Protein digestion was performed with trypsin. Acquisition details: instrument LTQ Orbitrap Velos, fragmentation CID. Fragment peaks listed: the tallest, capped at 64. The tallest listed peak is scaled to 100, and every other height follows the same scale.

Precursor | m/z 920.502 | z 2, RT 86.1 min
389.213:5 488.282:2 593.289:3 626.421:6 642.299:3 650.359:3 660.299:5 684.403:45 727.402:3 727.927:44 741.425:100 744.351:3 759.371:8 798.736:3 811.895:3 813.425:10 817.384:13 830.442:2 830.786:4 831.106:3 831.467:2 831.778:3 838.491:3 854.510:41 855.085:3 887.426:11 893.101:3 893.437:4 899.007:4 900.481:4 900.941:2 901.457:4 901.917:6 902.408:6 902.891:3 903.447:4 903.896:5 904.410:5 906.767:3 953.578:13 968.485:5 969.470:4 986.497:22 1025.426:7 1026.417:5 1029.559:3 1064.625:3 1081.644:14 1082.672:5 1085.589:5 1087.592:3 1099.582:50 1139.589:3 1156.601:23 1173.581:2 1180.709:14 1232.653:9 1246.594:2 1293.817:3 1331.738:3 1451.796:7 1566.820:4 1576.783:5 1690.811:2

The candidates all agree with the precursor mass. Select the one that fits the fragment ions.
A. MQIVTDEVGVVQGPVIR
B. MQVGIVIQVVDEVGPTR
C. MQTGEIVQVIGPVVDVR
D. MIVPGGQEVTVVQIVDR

C: MQTGEIVQVIGPVVDVR. How many b and y ions does each candidate match? 1 for A, 2 for B, 16 for C and 2 for D.

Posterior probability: 0.99
Ion assignments: y3 389.213, y4 488.282, b6 660.299, y6 684.403, y7 741.425, b7 759.371, y8 854.510, b8 887.426, y9 953.578, b9-H2O 968.485, b9-NH3 969.470, b9 986.497, y10 1081.644, b10 1099.582, b11 1156.601, y11 1180.709, b14 1451.796, b15 1566.820